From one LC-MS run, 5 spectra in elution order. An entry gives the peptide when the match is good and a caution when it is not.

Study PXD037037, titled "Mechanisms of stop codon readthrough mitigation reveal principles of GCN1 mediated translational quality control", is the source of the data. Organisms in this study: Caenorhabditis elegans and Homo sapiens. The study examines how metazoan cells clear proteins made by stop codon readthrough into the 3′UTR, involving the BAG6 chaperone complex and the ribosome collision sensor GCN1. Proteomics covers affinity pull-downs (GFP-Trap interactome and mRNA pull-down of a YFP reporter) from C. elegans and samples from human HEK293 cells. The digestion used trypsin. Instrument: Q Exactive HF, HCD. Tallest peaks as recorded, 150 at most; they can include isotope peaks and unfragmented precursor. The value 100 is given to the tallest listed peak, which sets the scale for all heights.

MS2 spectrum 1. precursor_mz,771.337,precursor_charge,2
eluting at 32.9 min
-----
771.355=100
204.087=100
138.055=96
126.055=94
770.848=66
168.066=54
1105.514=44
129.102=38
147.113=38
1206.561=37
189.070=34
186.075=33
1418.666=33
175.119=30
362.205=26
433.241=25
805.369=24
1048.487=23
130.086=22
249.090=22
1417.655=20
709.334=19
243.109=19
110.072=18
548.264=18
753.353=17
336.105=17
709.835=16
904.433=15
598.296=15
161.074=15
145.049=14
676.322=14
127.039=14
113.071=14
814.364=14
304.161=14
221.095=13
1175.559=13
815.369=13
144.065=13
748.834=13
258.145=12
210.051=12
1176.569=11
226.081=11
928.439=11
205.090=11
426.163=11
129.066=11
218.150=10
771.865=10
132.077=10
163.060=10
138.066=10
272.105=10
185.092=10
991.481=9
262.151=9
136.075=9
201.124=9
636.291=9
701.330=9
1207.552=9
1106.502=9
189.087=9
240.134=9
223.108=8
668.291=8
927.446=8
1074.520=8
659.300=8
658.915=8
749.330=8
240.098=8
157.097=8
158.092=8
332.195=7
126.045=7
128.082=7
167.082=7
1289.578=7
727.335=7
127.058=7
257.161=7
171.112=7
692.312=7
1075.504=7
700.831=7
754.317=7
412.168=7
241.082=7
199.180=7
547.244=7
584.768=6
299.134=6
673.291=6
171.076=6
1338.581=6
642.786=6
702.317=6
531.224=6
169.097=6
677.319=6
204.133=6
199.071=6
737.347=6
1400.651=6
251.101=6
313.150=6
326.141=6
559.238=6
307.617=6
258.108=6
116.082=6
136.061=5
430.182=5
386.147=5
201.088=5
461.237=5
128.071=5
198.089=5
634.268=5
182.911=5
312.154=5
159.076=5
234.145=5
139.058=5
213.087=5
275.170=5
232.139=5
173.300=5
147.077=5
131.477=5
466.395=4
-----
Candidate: GMM(+15.99)TGGSVEQDASQK
How sure: firm, 98%
Fragment assignments:
y1-H2O 129.102
y1-NH3 130.086
y1 147.113
a2 161.074
b2 189.070
y2-H2O 257.161
y2-NH3 258.145
b3-CH4SO 272.105
y2 275.170
b3 336.105
y3 362.205
y4 433.241
y5 548.264
y6-NH3 659.300
y13-H2O++ 668.291
y6 676.322
y7 805.369
y8 904.433
y10 1048.487
y11 1105.514
y12 1206.561

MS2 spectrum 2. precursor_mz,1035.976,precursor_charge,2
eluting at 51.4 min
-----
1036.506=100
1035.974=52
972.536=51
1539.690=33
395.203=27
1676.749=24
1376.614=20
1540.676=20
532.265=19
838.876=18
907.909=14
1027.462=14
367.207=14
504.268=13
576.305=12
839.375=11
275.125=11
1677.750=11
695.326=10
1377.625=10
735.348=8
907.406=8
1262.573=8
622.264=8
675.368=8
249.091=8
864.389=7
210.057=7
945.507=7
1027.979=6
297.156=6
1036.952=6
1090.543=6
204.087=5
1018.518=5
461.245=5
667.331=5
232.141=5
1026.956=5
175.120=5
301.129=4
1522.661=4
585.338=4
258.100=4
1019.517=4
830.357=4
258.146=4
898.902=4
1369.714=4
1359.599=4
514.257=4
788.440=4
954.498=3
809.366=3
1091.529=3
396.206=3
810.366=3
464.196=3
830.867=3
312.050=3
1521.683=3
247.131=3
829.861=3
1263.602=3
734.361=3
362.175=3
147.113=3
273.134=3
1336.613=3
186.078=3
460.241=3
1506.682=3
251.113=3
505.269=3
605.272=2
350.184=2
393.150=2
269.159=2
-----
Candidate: no confident match

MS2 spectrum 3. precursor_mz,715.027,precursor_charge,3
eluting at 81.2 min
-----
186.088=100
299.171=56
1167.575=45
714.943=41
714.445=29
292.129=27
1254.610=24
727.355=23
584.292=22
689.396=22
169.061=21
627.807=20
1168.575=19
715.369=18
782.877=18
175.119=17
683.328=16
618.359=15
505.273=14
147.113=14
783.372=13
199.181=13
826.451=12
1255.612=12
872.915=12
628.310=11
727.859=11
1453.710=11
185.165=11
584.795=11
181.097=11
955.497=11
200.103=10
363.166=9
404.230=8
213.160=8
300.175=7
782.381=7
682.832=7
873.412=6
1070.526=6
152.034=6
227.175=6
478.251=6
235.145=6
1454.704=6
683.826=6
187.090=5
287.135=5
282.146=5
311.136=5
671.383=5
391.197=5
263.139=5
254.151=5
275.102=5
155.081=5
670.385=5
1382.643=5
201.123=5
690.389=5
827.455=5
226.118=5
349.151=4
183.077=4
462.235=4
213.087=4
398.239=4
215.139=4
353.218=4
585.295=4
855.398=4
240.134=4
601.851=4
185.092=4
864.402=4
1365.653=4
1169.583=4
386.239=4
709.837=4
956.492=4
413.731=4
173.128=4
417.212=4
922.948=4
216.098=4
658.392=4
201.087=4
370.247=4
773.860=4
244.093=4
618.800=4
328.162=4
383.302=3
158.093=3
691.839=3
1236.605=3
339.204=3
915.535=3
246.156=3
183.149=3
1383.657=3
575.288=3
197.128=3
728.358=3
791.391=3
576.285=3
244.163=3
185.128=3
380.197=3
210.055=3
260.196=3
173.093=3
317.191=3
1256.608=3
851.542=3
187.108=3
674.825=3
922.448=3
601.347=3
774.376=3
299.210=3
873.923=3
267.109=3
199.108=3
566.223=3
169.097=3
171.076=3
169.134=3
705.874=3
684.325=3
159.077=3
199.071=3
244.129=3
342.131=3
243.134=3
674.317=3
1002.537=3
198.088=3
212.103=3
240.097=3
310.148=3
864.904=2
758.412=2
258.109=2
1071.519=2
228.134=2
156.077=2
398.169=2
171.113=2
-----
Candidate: GQLVYQAQSPDEHALTSAAR isolated at M+1
How sure: firm, 99%
Fragment assignments:
a2 158.093
internal SA 159.077
b2-NH3 169.061
y1 175.119
internal SP 185.092
internal AL 185.128
internal LV-CO 185.165
b2 186.088
b2 isotope 187.090
internal LT-H2O 197.128
internal QS-H2O 198.088
internal QA 200.103
internal PD 213.087
internal LV 213.160
internal LT 215.139
internal QS 216.098
internal VY-CO 235.145
y2 246.156
internal VY 263.139
internal EH 267.109
b3-NH3 282.146
internal AQS 287.135
internal YQ 292.129
b3 299.171
b3 isotope 300.175
y3 317.191
internal QAQ 328.162
internal PDE 342.131
internal YQA 363.166
a4 370.247
internal VYQ 391.197
b4 398.239
y4 404.230
y8++ 413.731
internal VYQA 462.235
y9++ 478.251
y5 505.273
y11-H2O++ 575.288
y11++ 584.292
y11++ isotope 584.795
y11++ 2nd isotope 585.295
y6 618.359
y12-H2O++ 618.800
y12++ 627.807
y12++ isotope 628.310
y7-H2O 671.383
y13-H2O++ 682.832
y13-NH3++ 683.328
y13-NH3++ isotope 683.826
y13-NH3++ 2nd isotope 684.325
y7 689.396
y13++ 691.839
y14++ 727.355
y14++ isotope 727.859
y14++ 2nd isotope 728.358
y15-H2O++ 782.381
y15-NH3++ 782.877
y15-NH3++ isotope 783.372
y15++ 791.391
y8 826.451
y8 isotope 827.455
y16-NH3++ 864.402
y16-NH3++ isotope 864.904
y16++ 872.915
y16++ isotope 873.412
y17++ 922.448
y17++ isotope 922.948
y9 955.497
y9 isotope 956.492
y10 1070.526
y11 1167.575
y11 isotope 1168.575
y11 2nd isotope 1169.583
y12-H2O 1236.605
y12 1254.610
y12 isotope 1255.612
y12 2nd isotope 1256.608
y13-NH3 1365.653
y14 1453.710
y14 isotope 1454.704

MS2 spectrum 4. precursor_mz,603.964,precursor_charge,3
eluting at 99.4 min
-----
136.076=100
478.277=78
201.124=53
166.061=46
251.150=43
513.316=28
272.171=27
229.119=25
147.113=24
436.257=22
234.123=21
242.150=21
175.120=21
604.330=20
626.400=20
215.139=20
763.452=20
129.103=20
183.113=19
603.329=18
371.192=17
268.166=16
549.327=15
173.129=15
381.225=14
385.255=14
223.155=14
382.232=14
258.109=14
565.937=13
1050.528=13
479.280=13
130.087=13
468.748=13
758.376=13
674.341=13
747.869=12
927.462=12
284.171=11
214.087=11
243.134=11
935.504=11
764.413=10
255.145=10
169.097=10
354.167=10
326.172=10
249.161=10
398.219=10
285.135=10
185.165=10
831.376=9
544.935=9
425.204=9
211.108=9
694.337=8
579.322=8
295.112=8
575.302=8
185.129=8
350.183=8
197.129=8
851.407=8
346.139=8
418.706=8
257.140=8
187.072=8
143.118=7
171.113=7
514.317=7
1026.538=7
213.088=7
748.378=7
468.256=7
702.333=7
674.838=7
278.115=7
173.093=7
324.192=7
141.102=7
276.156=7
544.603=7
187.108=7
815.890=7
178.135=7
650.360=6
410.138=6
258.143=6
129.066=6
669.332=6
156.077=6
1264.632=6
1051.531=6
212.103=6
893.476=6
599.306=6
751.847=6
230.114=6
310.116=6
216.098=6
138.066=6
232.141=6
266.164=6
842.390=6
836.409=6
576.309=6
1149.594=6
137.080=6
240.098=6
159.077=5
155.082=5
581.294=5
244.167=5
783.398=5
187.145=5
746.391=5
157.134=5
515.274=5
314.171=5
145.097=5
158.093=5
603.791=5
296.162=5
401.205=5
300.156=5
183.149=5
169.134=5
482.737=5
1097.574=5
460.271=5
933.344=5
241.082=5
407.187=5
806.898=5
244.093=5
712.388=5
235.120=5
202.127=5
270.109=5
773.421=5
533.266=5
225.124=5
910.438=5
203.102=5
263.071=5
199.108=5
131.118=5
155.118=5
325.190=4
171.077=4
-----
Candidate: IHFM(+15.99)DVDGDHLQIPR isolated at M+1
How sure: firm, 99%
Fragment assignments:
y1-NH3 158.093
y1 175.120
a2 223.155
b2 251.150
y2-NH3 255.145
y2 272.171
y3 385.255
b3 398.219
y8++ 468.256
y4 513.316
y4 isotope 514.317
y14+++ 565.937
y10++ 575.302
y5 626.400
y6 763.452
y8 935.504
y9 1050.528
y9 isotope 1051.531
y10 1149.594
y11 1264.632

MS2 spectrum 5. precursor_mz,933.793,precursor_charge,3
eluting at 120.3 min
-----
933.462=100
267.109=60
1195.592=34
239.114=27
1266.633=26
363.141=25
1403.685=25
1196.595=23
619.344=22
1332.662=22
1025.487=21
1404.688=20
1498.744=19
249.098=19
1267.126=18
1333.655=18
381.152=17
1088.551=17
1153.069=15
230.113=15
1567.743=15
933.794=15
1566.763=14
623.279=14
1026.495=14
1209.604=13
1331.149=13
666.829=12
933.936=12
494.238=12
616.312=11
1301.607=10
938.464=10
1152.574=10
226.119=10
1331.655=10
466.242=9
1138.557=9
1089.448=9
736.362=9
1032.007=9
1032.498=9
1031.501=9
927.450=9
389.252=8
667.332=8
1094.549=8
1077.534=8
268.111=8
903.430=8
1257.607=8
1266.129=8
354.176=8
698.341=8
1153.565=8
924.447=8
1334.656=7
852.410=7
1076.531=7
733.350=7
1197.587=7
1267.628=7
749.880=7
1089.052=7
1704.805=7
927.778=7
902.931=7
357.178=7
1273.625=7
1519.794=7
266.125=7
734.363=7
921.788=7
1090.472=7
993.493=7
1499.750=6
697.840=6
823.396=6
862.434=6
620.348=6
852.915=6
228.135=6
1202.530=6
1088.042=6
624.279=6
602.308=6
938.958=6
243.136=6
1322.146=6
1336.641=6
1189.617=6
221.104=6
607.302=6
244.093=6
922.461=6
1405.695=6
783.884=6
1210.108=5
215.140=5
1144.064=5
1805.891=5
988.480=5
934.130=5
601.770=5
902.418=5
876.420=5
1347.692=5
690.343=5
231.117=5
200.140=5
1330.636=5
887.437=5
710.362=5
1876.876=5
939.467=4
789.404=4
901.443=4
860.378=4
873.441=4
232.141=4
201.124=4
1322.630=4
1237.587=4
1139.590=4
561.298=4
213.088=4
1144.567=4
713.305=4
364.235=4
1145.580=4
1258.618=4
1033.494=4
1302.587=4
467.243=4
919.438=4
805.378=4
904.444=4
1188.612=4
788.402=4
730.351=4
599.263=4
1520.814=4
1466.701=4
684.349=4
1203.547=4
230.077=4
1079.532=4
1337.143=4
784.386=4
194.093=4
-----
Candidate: HENIELSVATHYAHGIYQDTETLR isolated at M+2
How sure: firm, 99%
Fragment assignments:
internal NI-CO 200.140
internal LS 201.124
internal TL 215.140
internal NI 228.135
a2 239.114
internal IE 243.136
internal EN 244.093
b2-H2O 249.098
internal AHG 266.125
b2 267.109
b2 isotope 268.111
internal ENI 357.178
b3-H2O 363.141
b3 381.152
y3 389.252
a4 466.242
a4 isotope 467.243
b4 494.238
y5-NH3 602.308
b11-H2O++ 607.302
b11++ 616.312
y5 619.344
y5 isotope 620.348
b5 623.279
b5 isotope 624.279
y11++ 666.829
y11++ isotope 667.332
b12++ 697.840
b12++ isotope 698.341
b13++ 733.350
y6 734.363
b6 736.362
y13++ 783.884
y13++ isotope 784.386
b7-H2O 805.378
b7 823.396
y14++ 852.410
y14++ isotope 852.915
y7 862.434
y23+++ 887.437
y15++ 902.931
y15++ isotope 903.430
b8 922.461
prec-NH3+++ 927.450
prec-NH3+++ isotope 927.778
y16++ 938.464
y16++ isotope 938.958
y16++ 2nd isotope 939.467
b9 993.493
y8 1025.487
y8 isotope 1026.495
y18++ 1031.501
y18++ isotope 1032.007
b10-H2O 1076.531
b10-NH3 1077.534
y19-NH3++ 1079.532
y19++ 1088.042
y19++ isotope 1088.551
y19++ 2nd isotope 1089.052
b10 1094.549
y9 1138.557
y20-NH3++ 1144.064
y20-NH3++ isotope 1144.567
y20++ 1152.574
y20++ isotope 1153.069
y20++ 2nd isotope 1153.565
y10 1195.592
y10 isotope 1196.595
y22-NH3++ 1257.607
y22++ 1266.129
y22++ isotope 1266.633
y22++ 2nd isotope 1267.126
y22++ 3rd isotope 1267.628
y23-NH3++ 1322.146
y23++ 1330.636
y23++ isotope 1331.149
y23++ 2nd isotope 1331.655
y11 1332.662
y11 isotope 1333.655
y11 2nd isotope 1334.656
y12 1403.685
y12 isotope 1404.688
y12 2nd isotope 1405.695
y13 1566.763